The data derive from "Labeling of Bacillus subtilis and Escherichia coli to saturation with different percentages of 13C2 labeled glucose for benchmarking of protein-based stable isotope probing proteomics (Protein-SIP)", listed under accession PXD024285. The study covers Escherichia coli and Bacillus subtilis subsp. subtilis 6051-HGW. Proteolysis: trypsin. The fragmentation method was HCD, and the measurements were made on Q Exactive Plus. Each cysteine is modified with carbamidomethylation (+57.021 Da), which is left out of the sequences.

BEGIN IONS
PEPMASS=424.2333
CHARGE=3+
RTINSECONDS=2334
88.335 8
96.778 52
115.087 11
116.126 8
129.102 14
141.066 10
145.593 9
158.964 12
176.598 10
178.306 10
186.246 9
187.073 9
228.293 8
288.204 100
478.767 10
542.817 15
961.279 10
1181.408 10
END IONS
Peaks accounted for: 288.204 -> y2; 478.767 -> y8++; 542.817 -> y9++; 187.073 -> b2
Candidate: ADKRPVNSDLR
Est. probability: 0.90
Competing matches: n/a
Formula: C52H91N19O18
Calculated monoisotopic mass: 1269.6789 Da
Precursor error: -0.7 ppm
Explained intensity: 43%
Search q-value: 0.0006
Source protein: Replicative DNA helicase DnaB (dnaB, Q8X5V3)
Protein positions: 393-403
Neutral mass: 1269.678 Da
Stretches of unproven order: A1-D2, R4-D9, L10-R11